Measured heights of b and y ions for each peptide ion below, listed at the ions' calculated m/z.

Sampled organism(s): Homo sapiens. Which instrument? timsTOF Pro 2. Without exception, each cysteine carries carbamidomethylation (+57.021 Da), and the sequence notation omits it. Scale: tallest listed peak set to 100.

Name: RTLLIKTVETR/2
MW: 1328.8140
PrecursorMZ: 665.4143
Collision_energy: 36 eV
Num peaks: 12
276.17 100 y2
484.32 33 b4
504.28 76 y4
597.41 58 b5
605.33 15 y5
725.50 61 b6
733.42 57 y6
846.50 36 y7
925.62 60 b8
1054.66 36 b9
1072.67 39 y9
1155.71 19 b10

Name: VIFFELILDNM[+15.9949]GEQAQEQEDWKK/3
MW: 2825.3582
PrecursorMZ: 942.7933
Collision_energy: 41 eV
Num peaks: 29
213.16 18 b2
275.21 37 y2
360.23 79 b3
417.21 86 y6 2+
461.29 32 y3
507.30 14 b4
545.76 59 y8 2+
576.31 62 y4
581.28 63 y9 2+
636.34 48 b5
705.36 63 y5
749.42 48 b6
811.86 33 y13 2+
833.42 56 y6
862.51 64 b7
868.88 49 y14 2+
926.39 100 y15 2+
962.46 62 y7
975.59 53 b8
982.94 88 y16 2+
1039.48 67 y17 2+
1090.52 32 y8
1096.02 16 y18 2+
1160.54 84 y19 2+
1161.55 15 y9
1234.08 29 y20 2+
1289.61 16 y10
1307.61 36 y21 2+
1418.65 14 y11

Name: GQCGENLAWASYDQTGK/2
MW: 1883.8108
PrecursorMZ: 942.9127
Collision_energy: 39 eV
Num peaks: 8
548.27 41 y5
711.33 44 y6
798.36 74 y7
830.35 16 b8
869.40 52 y8
1055.48 39 y9
1087.46 100 b10
1126.52 43 y10

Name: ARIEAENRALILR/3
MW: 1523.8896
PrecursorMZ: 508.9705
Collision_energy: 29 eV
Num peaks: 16
288.20 56 y2
341.23 13 b3
401.29 14 y3
428.28 14 y7 2+
470.75 100 b8 2+
506.27 13 b9 2+
514.37 59 y4
528.32 91 y9 2+
541.31 29 b5
562.81 85 b10 2+
585.41 64 y5
592.84 71 y10 2+
619.35 55 b11 2+
649.38 68 y11 2+
670.35 32 b6
675.90 58 b12 2+